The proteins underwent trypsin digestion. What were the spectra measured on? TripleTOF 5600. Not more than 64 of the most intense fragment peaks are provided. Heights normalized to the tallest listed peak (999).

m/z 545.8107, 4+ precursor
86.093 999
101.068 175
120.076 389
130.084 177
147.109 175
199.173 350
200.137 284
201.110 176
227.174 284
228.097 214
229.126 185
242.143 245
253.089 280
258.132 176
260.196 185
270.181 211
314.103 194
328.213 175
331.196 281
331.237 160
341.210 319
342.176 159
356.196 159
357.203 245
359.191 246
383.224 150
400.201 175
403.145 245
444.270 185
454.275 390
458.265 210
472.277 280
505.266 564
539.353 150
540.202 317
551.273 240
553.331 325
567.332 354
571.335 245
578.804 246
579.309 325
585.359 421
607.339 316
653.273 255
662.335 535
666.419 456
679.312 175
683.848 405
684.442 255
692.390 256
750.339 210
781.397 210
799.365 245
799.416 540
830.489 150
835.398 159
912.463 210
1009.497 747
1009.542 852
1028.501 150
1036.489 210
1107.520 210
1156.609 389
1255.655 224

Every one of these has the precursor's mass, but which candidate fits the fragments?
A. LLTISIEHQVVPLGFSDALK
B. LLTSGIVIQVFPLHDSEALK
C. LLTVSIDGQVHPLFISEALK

Selected: B, LLTSGIVIQVFPLHDSEALK.

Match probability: 99%
Peak annotations: 227.174 is b2 | 260.196 is y2 | 270.181 is GIV internal | 331.237 is y3 | 359.191 is LTSG internal | 400.201 is y7^2 | 403.145 is DSEA internal | 472.277 is b5 | 505.266 is y9^2 | 578.804 is y10^2 | 579.309 is y10^2 iso1 | 585.359 is b6 | 662.335 is y6 | 666.419 is b7-H2O | 683.848 is y12-NH3^2 | 684.442 is b7 | 781.397 is y7-H2O | 912.463 is y8 | 1009.542 is y9 | 1156.609 is y10 | 1255.655 is y11